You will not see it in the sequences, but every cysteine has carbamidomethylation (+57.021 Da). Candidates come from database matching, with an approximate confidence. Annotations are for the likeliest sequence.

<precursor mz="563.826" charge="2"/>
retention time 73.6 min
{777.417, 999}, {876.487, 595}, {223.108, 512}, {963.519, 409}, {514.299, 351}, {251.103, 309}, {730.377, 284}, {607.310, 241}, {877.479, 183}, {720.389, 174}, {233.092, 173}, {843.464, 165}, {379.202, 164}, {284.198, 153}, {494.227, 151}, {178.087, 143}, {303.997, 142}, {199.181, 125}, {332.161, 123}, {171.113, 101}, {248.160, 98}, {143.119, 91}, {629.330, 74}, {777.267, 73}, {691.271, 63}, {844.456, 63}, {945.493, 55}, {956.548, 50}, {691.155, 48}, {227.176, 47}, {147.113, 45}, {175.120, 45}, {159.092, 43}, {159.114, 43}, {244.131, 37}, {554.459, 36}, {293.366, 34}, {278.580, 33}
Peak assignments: 143.119 -> a2, 171.113 -> b2, 175.120 -> y1, 284.198 -> b3, 514.299 -> y4, 629.330 -> y5, 730.377 -> y6, 843.464 -> y7, 956.548 -> y8
Putative peptide: GLLITDPIER (confidence 90%) or GLLLTDPIER (confidence 5%)
Mods: none
Intensity explained: 20%
Bond coverage: 6 of 9
Precursor neutral mass: 1125.637 Da
Residues the ladder does not order: G1-L2, P7-E9
Probably mixed in: YSVGLLDMTK, 2+, precursor 563.79. Ions: 147.113 -> y1, 248.160 -> y2, 251.103 -> b2, 379.202 -> y3, 494.227 -> y4, 777.417 -> y7, 876.487 -> y8, 963.519 -> y9

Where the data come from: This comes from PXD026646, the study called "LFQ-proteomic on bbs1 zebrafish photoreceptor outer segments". This one is from Danio rerio. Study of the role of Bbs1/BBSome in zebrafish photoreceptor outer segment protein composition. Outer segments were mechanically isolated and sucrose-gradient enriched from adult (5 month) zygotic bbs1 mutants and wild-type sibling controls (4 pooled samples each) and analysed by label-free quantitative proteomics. Sample details: material: photoreceptor outer segments (retina); genotype: bbs1 knockout; time: adult, 5 months; extract: sucrose gradient enriched outer segments. The protein sample was treated with trypsin for digestion. Spectra from Q Exactive HF, fragmentation method HCD.